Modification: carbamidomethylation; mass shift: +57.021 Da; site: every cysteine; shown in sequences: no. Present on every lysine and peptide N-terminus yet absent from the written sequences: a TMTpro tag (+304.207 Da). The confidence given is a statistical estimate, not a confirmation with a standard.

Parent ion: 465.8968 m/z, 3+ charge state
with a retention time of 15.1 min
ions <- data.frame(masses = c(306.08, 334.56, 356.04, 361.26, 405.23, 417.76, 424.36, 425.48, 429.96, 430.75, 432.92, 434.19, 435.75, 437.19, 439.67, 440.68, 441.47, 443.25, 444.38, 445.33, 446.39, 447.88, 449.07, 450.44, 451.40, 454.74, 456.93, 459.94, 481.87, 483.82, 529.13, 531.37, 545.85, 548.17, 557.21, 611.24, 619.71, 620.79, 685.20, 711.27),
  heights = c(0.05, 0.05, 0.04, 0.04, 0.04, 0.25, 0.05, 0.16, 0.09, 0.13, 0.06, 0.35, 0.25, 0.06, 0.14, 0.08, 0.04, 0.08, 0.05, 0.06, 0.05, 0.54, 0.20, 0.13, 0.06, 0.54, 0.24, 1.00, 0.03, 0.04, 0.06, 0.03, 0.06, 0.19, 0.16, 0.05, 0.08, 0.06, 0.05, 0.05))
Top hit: ENYQNHMR
Confidence in the match: 99%
PTMs: only the fixed ones
Formula: C52[13C]7H91N17[15N]2O18S
Explained intensity: 36%
Bond coverage: 7 of 7
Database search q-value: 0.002
Source protein: Nebulin-related-anchoring protein (NRAP, Q86VF7)
Species: Homo sapiens
Observed mass: 1394.669 Da
Stretches of unproven order: none
Marked peaks: y(2) 306.08; b(1) 434.19; y(3) 443.25; prec-H2O 3+ 459.94; y(7) 2+ 481.87; b(6) 2+ 545.85; b(2) 548.17; y(4) 557.21; b(7) 2+ 611.24; y(5) 685.20; b(3) 711.27

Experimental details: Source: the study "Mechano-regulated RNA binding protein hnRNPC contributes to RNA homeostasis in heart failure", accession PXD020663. The sample originates from Homo sapiens. Protease: trypsin. Precursors were fragmented using CID; instrument: Orbitrap Fusion Lumos. Fragments were measured at unit resolution, so match them within 0.5 m/z.